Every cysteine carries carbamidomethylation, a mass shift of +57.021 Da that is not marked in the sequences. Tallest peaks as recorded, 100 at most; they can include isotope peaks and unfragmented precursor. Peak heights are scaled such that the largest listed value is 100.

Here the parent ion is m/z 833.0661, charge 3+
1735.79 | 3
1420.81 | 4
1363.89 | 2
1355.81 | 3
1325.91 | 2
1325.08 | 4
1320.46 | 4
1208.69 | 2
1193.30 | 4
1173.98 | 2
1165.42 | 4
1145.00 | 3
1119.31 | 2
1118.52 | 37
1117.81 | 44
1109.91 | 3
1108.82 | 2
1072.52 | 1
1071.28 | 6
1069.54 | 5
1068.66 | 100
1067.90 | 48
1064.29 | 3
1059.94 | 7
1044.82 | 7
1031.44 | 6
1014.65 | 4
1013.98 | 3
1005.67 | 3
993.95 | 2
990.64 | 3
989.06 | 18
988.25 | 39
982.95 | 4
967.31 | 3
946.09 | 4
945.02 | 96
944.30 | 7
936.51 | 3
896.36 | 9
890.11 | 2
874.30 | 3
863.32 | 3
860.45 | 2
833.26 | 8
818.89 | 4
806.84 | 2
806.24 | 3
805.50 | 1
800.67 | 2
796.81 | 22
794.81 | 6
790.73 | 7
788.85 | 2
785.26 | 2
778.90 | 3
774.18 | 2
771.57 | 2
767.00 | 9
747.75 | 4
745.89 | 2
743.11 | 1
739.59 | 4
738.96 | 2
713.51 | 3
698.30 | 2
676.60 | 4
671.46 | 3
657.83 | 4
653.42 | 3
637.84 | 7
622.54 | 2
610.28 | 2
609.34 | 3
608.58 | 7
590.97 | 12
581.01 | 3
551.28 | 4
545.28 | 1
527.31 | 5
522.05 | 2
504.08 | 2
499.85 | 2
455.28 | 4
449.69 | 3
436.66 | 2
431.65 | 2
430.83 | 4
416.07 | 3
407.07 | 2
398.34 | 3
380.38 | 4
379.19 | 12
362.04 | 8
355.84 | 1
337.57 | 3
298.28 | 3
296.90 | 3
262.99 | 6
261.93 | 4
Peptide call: DM(ox)VCSPGGTTIEAVAELEKNGFR
Conf.: 0.90
Also possible: nothing close
Modifications: oxidation on M2; Elemental formula: C104H169N29O38S2; Precursor mass error: +5.6 ppm; Matched intensity: 46%; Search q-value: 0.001; Protein match: Pyrroline-5-carboxylate reductase (proC, A0A2T5IQG6); Residues: 227-249; Order not shown by the fragments: D1-M2, G7-E16, E18-N20, G21-R23
Identified fragments:
379.19 → y3
863.32 → y7
896.36 → y17 2+
945.02 → y18 2+
988.25 → y19 2+
1068.66 → y20 2+
1117.81 → y21 2+
262.99 → b2
362.04 → b3
874.30 → b17 2+
504.08 → b4-H2O
590.97 → b5-H2O
380.38 → y3 isotope

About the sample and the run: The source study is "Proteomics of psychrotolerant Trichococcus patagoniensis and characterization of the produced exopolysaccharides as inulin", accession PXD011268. Source organism: Trichococcus patagoniensis. Sample details: strain: DSM 18806T; material: cells; treatment: growth at 30 °C; extract: French press lysate, in-gel tryptic digest; fraction: gel slice c. The peptides come from proteins digested with trypsin. Instrument = LTQ Orbitrap; fragmentation = CID. Fragments were measured at unit resolution, so match them within 0.5 m/z.